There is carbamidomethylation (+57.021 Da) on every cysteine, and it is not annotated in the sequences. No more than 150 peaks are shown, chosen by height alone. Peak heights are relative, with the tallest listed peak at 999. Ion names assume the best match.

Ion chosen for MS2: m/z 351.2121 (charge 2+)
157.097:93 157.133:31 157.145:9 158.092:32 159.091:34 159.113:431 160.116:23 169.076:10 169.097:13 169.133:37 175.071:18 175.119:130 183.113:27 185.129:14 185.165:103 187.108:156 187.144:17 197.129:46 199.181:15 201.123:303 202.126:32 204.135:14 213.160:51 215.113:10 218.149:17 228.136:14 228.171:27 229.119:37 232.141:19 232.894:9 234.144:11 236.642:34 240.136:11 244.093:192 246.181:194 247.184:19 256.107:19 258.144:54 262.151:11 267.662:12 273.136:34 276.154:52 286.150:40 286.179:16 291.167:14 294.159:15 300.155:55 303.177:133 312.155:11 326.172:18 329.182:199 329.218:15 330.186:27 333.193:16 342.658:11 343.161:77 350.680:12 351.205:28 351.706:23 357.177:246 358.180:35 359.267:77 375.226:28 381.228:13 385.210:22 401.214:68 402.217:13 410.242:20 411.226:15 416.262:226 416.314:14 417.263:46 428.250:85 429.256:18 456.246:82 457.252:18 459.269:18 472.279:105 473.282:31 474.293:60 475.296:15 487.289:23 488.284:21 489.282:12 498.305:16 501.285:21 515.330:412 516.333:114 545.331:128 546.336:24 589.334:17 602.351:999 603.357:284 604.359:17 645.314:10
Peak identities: 246.181 [y2], 359.267 [y3], 474.293 [y4], 545.331 [y5], 602.351 [y6], 157.097 [b2], 228.136 [b3], 343.161 [b4], 456.246 [b5], 228.171 [y2-H2O], 428.250 [a5], 244.093 [internal GAD], 300.155 [internal ADI], 357.177 [internal GADI], 247.184 [y2 M+1], 358.180 [internal GADI M+1], 429.256 [a5 M+1], 457.252 [b5 M+1], 475.296 [y4 M+1], 546.336 [y5 M+1], 603.357 [y6 M+1], 604.359 [y6 M+2]
Rank 1: VGADIVK
Confidence: 0.90
Alternative assignments: VGADLVK (0.05)
The I/L forms fit the peaks equally well.
Molecular formula: C31H56N8O10 | Monoisotopic mass: 700.4119 Da | Precursor error: -3.3 ppm | Explained intensity: 43% | Bond coverage: 5 of 6 | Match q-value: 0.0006

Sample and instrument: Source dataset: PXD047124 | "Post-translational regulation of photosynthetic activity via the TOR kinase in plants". The sample was obtained from Nicotiana benthamiana. Conditions of this sample: material: leaf; treatment: biotin labelling; time: 2 h; extract: streptavidin enrichment of biotinylated proteins. For digestion, trypsin was used. The instrument in this experiment was Q Exactive; ions were fragmented by HCD.